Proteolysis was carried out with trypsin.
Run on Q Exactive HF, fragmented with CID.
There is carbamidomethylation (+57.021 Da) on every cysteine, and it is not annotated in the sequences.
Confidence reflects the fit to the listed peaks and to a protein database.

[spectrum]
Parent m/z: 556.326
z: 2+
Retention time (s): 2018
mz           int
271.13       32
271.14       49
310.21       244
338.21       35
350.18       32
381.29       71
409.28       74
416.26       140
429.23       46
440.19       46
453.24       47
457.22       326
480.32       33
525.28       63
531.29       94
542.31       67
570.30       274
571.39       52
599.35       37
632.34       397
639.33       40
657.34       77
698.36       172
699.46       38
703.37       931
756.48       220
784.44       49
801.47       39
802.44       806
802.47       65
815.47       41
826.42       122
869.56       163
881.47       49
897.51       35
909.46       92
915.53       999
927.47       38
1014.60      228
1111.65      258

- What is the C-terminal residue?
  That is arginine (R).

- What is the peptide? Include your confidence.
  PVLVATDVAAR
Probability: 99%

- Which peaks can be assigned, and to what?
  310.21 b3
381.29 a4
409.28 b4
416.26 y4
480.32 b5
531.29 y5
632.34 y6
703.37 y7
784.44 y8-H2O
802.44 y8
897.51 y9-H2O
915.53 y9
1014.60 y10
1111.65 parent